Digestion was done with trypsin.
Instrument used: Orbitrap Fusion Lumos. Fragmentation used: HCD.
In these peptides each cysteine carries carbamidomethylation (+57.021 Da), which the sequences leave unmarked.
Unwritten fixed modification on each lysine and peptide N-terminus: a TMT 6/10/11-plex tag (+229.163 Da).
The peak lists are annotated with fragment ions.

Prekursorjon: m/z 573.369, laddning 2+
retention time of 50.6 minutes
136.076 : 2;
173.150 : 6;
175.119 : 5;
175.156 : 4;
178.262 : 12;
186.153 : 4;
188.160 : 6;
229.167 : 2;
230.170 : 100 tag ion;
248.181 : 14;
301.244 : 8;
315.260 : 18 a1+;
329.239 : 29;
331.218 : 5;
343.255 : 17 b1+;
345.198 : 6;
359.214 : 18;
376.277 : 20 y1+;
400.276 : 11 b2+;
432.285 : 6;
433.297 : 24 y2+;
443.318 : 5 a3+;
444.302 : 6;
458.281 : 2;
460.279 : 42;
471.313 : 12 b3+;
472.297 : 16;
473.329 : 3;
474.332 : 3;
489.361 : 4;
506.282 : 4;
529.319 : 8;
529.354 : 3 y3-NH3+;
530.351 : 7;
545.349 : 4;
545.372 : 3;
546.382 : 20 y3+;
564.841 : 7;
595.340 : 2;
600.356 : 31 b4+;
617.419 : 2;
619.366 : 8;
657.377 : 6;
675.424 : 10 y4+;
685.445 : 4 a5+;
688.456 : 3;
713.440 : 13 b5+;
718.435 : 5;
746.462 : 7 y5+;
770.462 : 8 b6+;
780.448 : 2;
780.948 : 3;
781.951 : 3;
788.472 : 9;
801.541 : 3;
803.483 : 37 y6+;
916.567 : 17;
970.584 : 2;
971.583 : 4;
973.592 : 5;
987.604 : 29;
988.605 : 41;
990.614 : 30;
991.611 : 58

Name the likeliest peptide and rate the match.
LGAELGK
Est. probability: 99%

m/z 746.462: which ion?
The ion observed at m/z 746.462 is y5+. It represents the last 5 residues (AELGK), charge 1+.